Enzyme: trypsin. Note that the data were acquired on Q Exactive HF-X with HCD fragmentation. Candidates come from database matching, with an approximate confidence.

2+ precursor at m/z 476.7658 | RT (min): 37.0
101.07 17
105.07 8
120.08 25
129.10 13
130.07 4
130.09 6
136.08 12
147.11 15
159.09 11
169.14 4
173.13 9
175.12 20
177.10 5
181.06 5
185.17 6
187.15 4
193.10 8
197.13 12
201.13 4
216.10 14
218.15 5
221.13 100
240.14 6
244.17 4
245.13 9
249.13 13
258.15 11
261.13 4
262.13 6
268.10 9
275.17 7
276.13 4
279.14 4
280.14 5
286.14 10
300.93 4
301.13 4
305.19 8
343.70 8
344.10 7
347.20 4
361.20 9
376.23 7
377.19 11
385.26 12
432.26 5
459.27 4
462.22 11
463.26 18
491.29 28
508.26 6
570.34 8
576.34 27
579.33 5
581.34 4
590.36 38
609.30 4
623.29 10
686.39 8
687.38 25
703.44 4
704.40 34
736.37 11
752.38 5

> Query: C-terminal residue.
The residue is lysine (K).

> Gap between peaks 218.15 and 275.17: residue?
The residue mass of glycine (G) is 57.02, which matches the gap of 57.02.

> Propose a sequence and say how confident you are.
TFQLSTGAK (prob. 99%)

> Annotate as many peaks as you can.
{"immonium Q": 101.07, "immonium F": 120.08, "y1-H2O": 129.10, "y1-NH3": 130.09, "y1": 147.11, "y2-NH3": 201.13, "y2": 218.15, "a2": 221.13, "b2": 249.13, "y3-NH3": 258.15, "y3": 275.17, "y7-H2O^2": 343.70, "y4": 376.23, "b3": 377.19, "y5": 463.26, "y6": 576.34, "y7-H2O": 686.39, "y7-NH3": 687.38, "y7": 704.40}

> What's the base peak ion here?
m/z 221.13 = a2; the first 2 residues (TF), charge 1+, minus CO.